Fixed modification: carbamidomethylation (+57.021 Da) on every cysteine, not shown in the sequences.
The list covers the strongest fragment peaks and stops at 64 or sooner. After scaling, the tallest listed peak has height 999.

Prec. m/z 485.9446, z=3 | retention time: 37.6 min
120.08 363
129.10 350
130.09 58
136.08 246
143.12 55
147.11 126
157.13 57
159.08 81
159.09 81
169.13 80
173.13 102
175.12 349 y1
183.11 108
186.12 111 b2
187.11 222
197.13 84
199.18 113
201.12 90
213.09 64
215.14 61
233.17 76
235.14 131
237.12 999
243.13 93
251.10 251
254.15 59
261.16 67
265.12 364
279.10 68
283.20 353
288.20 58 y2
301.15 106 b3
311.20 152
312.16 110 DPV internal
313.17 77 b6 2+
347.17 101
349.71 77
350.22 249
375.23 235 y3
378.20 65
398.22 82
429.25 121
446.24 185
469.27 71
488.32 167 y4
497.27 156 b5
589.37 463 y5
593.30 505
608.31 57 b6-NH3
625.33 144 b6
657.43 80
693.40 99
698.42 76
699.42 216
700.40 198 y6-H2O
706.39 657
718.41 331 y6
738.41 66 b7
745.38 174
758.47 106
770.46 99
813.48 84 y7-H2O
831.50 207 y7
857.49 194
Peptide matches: {"GKDPVQLETLSIR": "99%"}
Chemical formula: C63H110N18O21 | Theoretical neutral mass: 1454.8093 Da | Bond coverage: 10 of 12 | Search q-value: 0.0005 | Neutral mass: 1454.812 Da | Order not fixed by the main ion series: G1-K2, P4-V5

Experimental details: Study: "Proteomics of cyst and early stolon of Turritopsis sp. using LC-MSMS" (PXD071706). Experimental condition: organism: Turritopsis sp; material: cyst; treatment: mechanical injury. The peptides result from digestion with trypsin. Measured on LTQ Orbitrap (HCD).